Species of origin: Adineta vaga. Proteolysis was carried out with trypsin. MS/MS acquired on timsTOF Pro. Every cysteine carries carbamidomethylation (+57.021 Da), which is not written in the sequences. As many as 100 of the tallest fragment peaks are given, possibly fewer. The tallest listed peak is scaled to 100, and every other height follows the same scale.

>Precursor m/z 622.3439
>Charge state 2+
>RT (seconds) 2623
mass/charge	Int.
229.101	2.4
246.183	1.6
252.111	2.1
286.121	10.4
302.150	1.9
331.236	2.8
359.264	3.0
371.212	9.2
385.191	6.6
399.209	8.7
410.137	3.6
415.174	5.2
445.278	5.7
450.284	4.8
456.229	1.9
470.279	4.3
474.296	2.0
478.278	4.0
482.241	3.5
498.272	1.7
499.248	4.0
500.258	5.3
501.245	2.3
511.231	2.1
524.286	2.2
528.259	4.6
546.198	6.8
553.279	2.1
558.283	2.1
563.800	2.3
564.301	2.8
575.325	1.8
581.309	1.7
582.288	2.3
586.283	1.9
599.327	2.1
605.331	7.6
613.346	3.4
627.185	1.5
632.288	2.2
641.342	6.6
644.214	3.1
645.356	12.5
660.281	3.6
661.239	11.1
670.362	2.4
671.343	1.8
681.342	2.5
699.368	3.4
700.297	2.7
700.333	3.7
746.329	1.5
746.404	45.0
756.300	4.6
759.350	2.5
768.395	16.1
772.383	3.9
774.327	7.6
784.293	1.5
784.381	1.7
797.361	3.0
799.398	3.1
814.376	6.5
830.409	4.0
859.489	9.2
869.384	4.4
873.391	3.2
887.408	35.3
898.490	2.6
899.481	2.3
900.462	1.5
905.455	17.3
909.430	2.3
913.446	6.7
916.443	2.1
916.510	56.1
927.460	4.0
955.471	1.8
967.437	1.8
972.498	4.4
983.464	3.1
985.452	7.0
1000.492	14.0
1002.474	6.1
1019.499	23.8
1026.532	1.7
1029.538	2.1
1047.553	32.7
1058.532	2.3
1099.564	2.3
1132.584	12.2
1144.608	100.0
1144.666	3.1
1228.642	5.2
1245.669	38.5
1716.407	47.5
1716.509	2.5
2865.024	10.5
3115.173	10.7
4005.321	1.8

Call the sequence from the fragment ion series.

The precursor's neutral mass is 1242.673 Da, given m/z 622.3439 and charge 2+.

Here is the y series, read from the C-terminus and starting from water plus a proton (19.018):
y? 331.236: +312.218 = perhaps R + R
y? 445.278: +114.042 = N
y? 645.356: +200.078 = a gap, perhaps A + E
y? 746.404: +101.048 = T
y? 859.489: +113.085 = L/I
y? 916.510: +57.021 = G
y? 1047.553: +131.043 = M
y? 1144.608: +97.055 = P
Beyond the last y ion, up to the whole peptide (MH+): 99.07 = V

Reading from the N-terminal end, the b series starts at a proton (1.007):
b? 385.191: +384.184 = an unresolved gap
b? 498.272: +113.081 = L/I
b? 599.327: +101.055 = T
b? 670.362: +71.035 = A
b? 799.398: +129.036 = E
b? 913.446: +114.048 = N
b? 1026.532: +113.086 = L/I
Difference between MH+ less water and the last b ion: 199.14 = a gap, perhaps A + K

Sequence with mass gaps: VPMGLTAENL(199.14 Da). I and L are not distinguished.

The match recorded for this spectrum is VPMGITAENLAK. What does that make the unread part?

199.14 = AK (calculated 199.132)
Whole peptide: calculated 1242.664 Da, measured 1242.673.

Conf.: high, 99%
Peak annotations: 286.121 int. PMG, 331.236 y3, 385.191 b4, 399.209 int. PMGI, 445.278 y4, 470.279 a5, 498.272 b5, 500.258 int. PMGIT, 524.286 y10^2+, 563.800 y11-H2O^2+, 564.301 y11-NH3^2+, 581.309 b6-H2O, 599.327 b6, 645.356 y6, 670.362 b7, 746.404 y7, 799.398 b8, 859.489 y8, 898.490 y9-H2O, 899.481 y9-NH3, 913.446 b9, 916.510 y9, 1026.532 b10, 1029.538 y10-H2O, 1047.553 y10, 1144.608 y11